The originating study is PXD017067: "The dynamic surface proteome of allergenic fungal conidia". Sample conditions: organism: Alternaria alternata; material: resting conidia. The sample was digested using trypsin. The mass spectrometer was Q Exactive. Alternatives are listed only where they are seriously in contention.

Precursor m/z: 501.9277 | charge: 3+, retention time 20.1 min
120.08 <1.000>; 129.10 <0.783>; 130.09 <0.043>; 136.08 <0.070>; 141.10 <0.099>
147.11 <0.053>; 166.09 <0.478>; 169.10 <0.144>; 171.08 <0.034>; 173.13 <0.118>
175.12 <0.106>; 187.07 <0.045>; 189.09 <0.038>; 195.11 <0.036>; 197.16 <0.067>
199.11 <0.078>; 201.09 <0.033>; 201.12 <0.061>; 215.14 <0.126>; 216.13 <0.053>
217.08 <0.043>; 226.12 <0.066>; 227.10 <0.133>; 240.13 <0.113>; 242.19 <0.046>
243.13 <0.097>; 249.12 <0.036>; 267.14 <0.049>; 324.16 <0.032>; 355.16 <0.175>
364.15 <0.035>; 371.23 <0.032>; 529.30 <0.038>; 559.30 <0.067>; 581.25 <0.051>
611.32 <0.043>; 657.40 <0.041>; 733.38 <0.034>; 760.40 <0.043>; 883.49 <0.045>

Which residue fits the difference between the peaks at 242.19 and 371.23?
A difference of 129.04 is observed; it matches glutamate (E), residue mass 129.04.

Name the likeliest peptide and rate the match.
KLEASKPEPAADTF
Est. probability: 0.99

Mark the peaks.
166.09,y1
267.14,y2
242.19,b2
371.23,b3
529.30,b5
657.40,b6
883.49,b8
249.12,y2-H2O
364.15,y3-H2O
240.13,int PAA
324.16,int PEP
355.16,int PAAD
581.25,int PEPAAD
120.08,Imm-F